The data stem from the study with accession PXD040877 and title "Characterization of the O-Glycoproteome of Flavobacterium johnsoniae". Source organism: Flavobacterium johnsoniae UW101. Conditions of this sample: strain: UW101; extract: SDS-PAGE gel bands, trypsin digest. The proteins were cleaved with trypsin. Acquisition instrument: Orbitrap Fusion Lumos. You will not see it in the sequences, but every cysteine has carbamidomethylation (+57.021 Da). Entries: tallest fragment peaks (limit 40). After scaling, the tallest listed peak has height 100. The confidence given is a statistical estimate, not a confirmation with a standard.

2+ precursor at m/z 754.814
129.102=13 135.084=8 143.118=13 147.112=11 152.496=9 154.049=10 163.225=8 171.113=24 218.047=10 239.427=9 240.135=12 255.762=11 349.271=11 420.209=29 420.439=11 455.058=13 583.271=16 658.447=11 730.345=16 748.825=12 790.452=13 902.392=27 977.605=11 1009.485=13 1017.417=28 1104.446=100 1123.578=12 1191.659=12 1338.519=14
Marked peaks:
- 147.112: y1 +K
- 420.209: y4 +GSE
- 583.271: y5 +Y
- 730.345: y6 +F
- 902.392: y8 +GD
- 1017.417: y9 +N(deam)
- 1104.446: y10 +S
- 1338.519: y12 +SM(ox)
- 171.113: b2 +VA
- 129.102: y1-18
- 240.135: b3-18
- 143.118: a2
Interpretation: VASM(ox)SN(deam)GDFYGSEK, probability 99%
Formula: C63H93N15O26S
Theoretical neutral mass: 1507.6137 Da
Intensity explained: 62%
Bonds covered: 8 of 13
Protein: Isocitrate dehydrogenase [NADP] (Fjoh_2181, A5FHV4)
Location: 174-187
Measured neutral mass: 1507.613 Da